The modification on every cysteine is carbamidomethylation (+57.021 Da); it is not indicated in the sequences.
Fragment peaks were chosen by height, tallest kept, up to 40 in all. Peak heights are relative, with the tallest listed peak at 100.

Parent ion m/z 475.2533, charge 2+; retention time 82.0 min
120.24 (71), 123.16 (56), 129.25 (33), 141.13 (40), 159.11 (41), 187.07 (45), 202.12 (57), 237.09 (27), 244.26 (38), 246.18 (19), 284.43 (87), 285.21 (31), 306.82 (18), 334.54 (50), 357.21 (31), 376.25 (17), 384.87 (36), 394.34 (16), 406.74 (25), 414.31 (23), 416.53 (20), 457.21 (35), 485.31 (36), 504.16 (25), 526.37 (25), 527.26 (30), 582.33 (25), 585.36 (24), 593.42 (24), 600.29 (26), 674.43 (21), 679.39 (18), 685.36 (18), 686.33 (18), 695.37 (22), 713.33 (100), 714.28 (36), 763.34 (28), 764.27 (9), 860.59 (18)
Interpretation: ADGLKDLFA
ID confidence: firm
Other contenders: none
Mods: none
Share of listed intensity explained: 41%
Bonds covered: 5 of 8
Measured neutral mass: 948.492 Da
Specificity: one end was not made by the enzyme
Ions assigned: 713.33 b7, 120.24 immonium F, 187.07 b2, 159.11 a2, 485.31 b5, 714.28 b7 isotope, 357.21 b4, 763.34 y7, 237.09 y2, 600.29 b6, 582.33 b6-H2O, 593.42 y5, 695.37 b7-H2O, 685.36 a7, 764.27 y7 isotope

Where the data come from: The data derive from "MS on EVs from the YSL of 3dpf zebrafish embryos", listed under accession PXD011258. Species sampled: Danio rerio. The sample: material: extracellular vesicles. Proteins were subjected to digestion with trypsin. Fragmentation by HCD; spectra measured on LTQ Orbitrap. Expect fragment mass errors of up to 0.5 m/z.